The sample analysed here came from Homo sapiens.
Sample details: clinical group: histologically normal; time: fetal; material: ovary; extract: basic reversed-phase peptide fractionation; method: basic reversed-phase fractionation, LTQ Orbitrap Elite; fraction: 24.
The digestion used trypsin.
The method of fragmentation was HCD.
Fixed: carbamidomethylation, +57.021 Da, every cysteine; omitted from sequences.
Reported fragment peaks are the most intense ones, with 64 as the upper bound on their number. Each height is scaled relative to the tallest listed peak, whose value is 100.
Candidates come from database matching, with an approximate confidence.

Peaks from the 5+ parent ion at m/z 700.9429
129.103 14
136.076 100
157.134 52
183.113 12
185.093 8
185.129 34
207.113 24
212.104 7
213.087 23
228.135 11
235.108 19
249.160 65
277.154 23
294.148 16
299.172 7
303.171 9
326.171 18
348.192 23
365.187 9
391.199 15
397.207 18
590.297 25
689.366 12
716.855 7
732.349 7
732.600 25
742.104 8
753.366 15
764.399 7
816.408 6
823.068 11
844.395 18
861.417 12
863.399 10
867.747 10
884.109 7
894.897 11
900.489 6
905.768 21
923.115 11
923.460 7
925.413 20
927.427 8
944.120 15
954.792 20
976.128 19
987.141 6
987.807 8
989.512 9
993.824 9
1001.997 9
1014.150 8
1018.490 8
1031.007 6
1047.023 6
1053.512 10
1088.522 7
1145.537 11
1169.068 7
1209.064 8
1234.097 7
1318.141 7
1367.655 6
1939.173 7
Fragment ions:
294.148 → y2
365.187 → y3
590.297 → y5
753.366 → y6
925.413 → y8
1053.512 → y9
894.897 → y15++
1209.064 → y20++
867.747 → y22+++
976.128 → y25+++
1014.150 → y26+++
185.129 → b2
348.192 → b3
900.489 → b8
129.103 → y1-H2O
689.366 → y6-CH4SO
861.417 → y8-CH4SO
989.512 → y9-CH4SO
157.134 → a2
326.171 → int(PDL)
391.199 → int(YIN)
397.207 → int(PDLA)
136.076 → immonium Y
Best hit: LAYINPDLALEEKNKGNECFQKGDYPQAM(ox)K
Estimated confidence: strong, 90%
Modifications: oxidation on M29; Chemical formula: C153H238N40O50S2; Monoisotopic mass: 3499.6752 Da; Bonds covered: 13 of 29; Protein: Stress-induced-phosphoprotein 1 (STIP1, P31948); Species: Homo sapiens